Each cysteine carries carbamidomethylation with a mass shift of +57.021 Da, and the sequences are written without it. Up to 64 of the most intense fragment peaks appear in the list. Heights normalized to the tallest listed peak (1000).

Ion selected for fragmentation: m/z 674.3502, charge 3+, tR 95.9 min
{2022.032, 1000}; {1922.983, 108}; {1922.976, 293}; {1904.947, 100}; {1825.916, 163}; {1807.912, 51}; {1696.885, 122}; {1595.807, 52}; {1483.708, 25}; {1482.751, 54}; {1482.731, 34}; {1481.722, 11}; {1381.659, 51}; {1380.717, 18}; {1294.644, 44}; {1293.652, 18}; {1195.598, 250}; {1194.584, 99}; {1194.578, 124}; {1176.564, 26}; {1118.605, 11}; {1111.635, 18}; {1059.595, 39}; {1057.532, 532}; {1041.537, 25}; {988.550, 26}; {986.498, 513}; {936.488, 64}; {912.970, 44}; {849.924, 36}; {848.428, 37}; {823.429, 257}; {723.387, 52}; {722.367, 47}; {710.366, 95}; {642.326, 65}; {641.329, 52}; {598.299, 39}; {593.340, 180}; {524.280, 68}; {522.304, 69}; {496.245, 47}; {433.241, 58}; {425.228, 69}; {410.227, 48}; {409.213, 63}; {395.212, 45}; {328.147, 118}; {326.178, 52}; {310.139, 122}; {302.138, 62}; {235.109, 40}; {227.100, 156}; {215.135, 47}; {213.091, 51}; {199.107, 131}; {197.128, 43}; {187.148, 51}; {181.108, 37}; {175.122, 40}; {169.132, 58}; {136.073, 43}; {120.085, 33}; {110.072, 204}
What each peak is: y9 = 1057.532, y8 = 986.498, y7 = 823.429, imm. H = 110.072, y5 = 593.340, y17-NH3 = 1904.947, y10 = 1194.584, b7-H2O = 710.366, y4 = 522.304, y3 = 409.213, a2 = 169.132, b12-H2O 2+ = 641.329, y16-NH3 = 1807.912, y16 2+ = 912.970, imm. Y = 136.073, b2 = 197.128, y1 = 175.122, y15 2+ = 848.428, y10-H2O = 1176.564, y12 = 1380.717, y11 = 1293.652, y13 = 1481.722
Proposed peptide: VPETLTSVHAYTEALFSR (near certain)
Mods: none
Formula: C91H141N23O29
Calculated monoisotopic mass: 2020.0266 Da
Error: +1.1 ppm
Matched intensity: 39%
Backbone bonds with an ion: 13 of 17
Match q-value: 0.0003
Measured neutral mass: 2020.029 Da
Order not fixed by the main ion series: V1-P2, T4-L5, T12-E13, F16-S17

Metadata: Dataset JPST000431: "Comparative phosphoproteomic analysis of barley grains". Sample conditions: organism: Hordeum vulgare; material: seed embryo; extract: phosphopeptide enrichment (HAMMOC). Proteins were cut into peptides with trypsin. Measured on TripleTOF 5600.